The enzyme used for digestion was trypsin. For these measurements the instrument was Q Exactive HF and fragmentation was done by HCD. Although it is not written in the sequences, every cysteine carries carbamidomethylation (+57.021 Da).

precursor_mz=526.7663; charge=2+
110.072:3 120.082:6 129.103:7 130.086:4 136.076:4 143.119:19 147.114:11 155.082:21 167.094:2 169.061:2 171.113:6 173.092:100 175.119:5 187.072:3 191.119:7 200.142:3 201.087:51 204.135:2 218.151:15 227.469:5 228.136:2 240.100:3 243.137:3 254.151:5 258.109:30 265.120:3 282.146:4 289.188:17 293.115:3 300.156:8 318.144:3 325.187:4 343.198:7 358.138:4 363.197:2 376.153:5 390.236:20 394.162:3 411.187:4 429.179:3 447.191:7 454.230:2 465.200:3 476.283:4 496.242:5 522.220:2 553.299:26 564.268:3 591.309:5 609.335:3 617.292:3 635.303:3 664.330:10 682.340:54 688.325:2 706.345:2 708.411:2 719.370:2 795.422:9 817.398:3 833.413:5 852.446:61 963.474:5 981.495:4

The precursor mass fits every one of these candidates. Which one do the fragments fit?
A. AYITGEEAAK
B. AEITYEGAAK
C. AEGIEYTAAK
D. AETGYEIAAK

Option C. The b and y ion matches total 5 for A, 6 for B, 11 for C and 7 for D.

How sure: very strong
Peak annotations: y1-H2O = 129.103, y1-NH3 = 130.086, imm(Y) = 136.076, internal GI-CO = 143.119, y1 = 147.114, internal EG-H2O = 169.061, internal GI = 171.113, a2 = 173.092, internal EG = 187.072, y2-H2O = 200.142, b2 = 201.087, y2 = 218.151, b3-H2O = 240.100, internal IE = 243.137, b3 = 258.109, internal YT = 265.120, internal EGI-H2O = 282.146, y3 = 289.188, internal EY = 293.115, internal EGI = 300.156, internal EYT-H2O = 376.153, y4 = 390.236, internal EYT = 394.162, internal EYTA = 465.200, y5 = 553.299, y6-H2O = 664.330, y6 = 682.340, y7 = 795.422, y8 = 852.446, y9-H2O = 963.474, y9 = 981.495